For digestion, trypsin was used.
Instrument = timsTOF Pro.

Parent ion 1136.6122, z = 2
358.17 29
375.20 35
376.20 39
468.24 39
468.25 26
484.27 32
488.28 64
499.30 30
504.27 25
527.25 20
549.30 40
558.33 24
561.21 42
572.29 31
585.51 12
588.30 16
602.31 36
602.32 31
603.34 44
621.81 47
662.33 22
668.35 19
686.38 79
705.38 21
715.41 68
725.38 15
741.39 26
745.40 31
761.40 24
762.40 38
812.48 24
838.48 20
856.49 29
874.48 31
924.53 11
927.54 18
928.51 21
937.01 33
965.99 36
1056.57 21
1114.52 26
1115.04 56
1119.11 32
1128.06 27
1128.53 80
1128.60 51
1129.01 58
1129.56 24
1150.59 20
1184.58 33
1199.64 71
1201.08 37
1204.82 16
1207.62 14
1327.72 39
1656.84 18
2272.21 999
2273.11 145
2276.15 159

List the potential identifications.
TLTSTVTGIAQQENLLNINNK, 99%

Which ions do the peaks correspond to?
y3 at 375.20; y4 at 488.28; y5 at 602.32; y6 at 715.41; y10 at 1199.64; y11 at 1327.72; b5 at 504.27; b6 at 603.34; b8 at 761.40; b9 at 874.48; y3-NH3 at 358.17; b7-H2O at 686.38; b9-H2O at 856.49; b11-NH3 at 1056.57; prec at 2272.21